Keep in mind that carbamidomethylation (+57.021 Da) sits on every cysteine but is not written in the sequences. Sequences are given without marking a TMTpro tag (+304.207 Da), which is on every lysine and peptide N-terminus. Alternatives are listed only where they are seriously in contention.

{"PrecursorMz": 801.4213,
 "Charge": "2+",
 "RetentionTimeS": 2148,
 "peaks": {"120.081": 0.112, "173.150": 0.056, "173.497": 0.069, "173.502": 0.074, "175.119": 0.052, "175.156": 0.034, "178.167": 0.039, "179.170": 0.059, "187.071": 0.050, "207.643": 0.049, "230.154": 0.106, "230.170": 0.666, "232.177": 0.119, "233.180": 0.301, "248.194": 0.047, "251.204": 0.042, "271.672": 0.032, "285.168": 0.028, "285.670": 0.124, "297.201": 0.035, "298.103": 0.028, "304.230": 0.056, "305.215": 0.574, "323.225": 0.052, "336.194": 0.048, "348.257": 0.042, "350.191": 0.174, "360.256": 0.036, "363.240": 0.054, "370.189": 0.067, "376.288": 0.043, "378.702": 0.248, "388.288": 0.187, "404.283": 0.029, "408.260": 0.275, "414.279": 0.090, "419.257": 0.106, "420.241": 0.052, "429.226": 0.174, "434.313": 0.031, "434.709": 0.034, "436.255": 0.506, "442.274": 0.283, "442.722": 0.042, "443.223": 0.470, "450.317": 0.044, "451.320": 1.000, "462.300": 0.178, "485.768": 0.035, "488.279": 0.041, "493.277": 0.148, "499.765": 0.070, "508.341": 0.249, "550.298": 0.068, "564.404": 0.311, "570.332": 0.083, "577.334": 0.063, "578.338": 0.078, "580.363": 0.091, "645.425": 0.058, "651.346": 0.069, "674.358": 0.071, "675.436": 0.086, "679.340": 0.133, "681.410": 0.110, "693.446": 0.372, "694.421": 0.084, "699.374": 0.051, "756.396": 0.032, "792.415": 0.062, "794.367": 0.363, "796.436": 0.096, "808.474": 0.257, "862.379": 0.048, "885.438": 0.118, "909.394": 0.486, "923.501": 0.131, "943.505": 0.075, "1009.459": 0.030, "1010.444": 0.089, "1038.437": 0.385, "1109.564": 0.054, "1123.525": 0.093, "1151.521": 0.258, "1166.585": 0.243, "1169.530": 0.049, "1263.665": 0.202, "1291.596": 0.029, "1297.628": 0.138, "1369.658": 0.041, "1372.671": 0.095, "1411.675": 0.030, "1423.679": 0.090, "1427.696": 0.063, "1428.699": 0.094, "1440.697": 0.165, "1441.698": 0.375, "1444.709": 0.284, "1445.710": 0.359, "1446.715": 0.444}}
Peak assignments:
whole tag: 305.215
a_1: 408.260
b_1: 436.255
y_1: 451.320
b_2: 493.277
b_3: 550.298
y_2: 564.404
a_4: 651.346
y_3-H2O: 675.436
b_4: 679.340
y_3: 693.446
parent-H2O++: 792.415
b_5: 794.367
y_4: 808.474
b_6: 909.394
y_5: 923.501
a_7: 1010.444
b_7: 1038.437
y_7: 1109.564
a_8: 1123.525
b_8: 1151.521
y_8: 1166.585
Peptide call: MGGEDDELK, probability 0.99
Mods: only the fixed ones | Formula: C55[13C]14H114N12[15N]4O24S | Precursor error: +1.0 ppm | Intensity explained: 41% | Bond coverage: 8 of 8 | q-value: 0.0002 | Protein match: Nuclear inhibitor of protein phosphatase 1 (Ppp1r8, A0A0G2JWS4) | Residues: 143-151 | Measured neutral mass: 1600.828 Da | Stretches of unproven order: none

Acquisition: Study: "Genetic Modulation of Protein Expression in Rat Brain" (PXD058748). Organism: Rattus norvegicus. The digestion used trypsin. Instrument: Orbitrap Fusion (fragmentation by HCD).